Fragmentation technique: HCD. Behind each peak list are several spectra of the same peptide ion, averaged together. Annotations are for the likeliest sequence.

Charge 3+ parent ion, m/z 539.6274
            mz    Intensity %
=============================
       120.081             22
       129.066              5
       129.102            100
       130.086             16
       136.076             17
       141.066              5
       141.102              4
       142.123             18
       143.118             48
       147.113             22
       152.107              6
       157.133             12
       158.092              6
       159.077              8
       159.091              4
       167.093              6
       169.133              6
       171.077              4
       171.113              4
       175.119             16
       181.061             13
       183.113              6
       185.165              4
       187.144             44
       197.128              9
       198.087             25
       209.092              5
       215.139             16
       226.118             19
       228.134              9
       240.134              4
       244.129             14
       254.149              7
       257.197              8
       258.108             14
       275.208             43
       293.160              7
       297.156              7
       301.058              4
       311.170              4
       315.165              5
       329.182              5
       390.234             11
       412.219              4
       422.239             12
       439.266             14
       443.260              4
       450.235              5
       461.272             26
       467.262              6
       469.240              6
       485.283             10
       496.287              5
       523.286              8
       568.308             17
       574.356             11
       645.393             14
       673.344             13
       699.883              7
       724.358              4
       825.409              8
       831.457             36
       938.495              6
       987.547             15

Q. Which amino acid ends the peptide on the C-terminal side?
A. Lysine, symbol K.

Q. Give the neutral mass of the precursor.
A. 1615.860 Da, i.e. (m/z − 1.00728) × 3.

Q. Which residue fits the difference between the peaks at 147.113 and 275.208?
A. The difference is 128.095, which corresponds to lysine (K), residue mass 128.095.

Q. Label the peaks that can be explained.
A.
- y1, 147.113
- y2, 275.208
- y3, 390.234
- y4, 461.272
- y5, 574.356
- y6, 645.393
- y8, 831.457
- y10, 987.547
- y1-H2O, 129.102
- y1-NH3, 130.086
- y2-H2O, 257.197
- y4-H2O, 443.260
- b2-H2O, 254.149
- int(GEA), 258.108
- int(ADK), 315.165

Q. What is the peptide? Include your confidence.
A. IT(+57.02)LNMGVGEAIADKK
Chance of being right: 0.99